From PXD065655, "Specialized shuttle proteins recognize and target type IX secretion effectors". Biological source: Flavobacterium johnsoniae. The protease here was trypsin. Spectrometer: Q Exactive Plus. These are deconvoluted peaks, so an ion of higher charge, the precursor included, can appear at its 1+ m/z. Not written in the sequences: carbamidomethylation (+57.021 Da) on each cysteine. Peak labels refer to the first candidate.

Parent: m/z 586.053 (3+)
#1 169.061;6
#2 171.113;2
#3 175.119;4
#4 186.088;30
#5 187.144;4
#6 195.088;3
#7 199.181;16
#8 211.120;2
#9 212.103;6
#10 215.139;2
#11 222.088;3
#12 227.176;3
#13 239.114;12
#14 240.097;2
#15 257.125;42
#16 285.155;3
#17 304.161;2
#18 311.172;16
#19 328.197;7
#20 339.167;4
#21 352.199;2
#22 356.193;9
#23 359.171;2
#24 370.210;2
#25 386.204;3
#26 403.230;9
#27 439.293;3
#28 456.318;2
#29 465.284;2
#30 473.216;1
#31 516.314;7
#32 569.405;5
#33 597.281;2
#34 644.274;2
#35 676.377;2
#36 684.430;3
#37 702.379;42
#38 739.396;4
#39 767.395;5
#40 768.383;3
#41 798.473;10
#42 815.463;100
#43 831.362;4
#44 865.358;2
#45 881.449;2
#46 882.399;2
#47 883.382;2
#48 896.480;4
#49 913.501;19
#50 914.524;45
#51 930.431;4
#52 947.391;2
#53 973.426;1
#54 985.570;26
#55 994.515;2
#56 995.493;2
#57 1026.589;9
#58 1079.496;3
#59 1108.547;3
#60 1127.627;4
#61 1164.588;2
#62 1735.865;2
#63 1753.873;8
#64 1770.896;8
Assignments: a2+ (187.144), b2+ (215.139)
Ranking:
1. ITVKVIGILNKIGLFK (confidence 60%)
Measured neutral mass: 1755.137 Da